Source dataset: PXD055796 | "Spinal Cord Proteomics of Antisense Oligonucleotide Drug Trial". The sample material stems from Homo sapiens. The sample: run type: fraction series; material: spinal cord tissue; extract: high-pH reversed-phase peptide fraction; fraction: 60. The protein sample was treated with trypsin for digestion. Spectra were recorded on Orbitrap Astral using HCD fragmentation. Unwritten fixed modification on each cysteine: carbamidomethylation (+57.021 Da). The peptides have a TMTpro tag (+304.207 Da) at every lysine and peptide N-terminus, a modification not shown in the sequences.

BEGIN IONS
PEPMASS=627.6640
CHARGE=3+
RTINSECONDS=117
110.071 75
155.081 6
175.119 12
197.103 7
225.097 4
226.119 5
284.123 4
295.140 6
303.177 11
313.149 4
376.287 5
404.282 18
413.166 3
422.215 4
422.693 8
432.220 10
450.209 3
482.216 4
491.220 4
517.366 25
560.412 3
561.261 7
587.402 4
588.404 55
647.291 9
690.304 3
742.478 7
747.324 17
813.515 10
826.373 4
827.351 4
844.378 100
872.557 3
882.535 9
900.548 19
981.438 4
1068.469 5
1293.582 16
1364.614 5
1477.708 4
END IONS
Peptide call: VLAPGASHPGEEEGAR (confidence 0.99)
Modifications: only the fixed ones | Precursor error: -0.6 ppm | Share of listed intensity explained: 97% | Backbone bonds with an ion: 13 of 15 | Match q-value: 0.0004 | Precursor neutral mass: 1879.970 Da | Order taken from the database: P4-G5, G14-A15
Ions assigned: y(8) (844.378) | Imm-H (110.071) | b(3) (588.404) | b(2) (517.366) | b(7) (900.548) | b(1) (404.282) | y(7) (747.324) | y(13) (1293.582) | y(1) (175.119) | y(3) (303.177) | b(6) (813.515) | y(4) (432.220) | y(13)^2 (647.291) | b(7)-18 (882.535) | y(8)^2 (422.693) | b(5) (742.478) | y(5) (561.261) | int SH-28 (197.103) | int PG (155.081) | y(14) (1364.614) | a(1) (376.287) | y(10) (1068.469) | int APG (226.119) | int PGE (284.123) | y(9)-18^2 (482.216) | y(9)^2 (491.220) | y(15) (1477.708) | y(8)-18 (826.373) | int SH (225.097) | y(8)-17 (827.351) | int PGAS (313.149) | y(9) (981.438) | int PGEE (413.166) | y(6) (690.304) | a(7) (872.557) | a(3) (560.412) | int PGASH (450.209)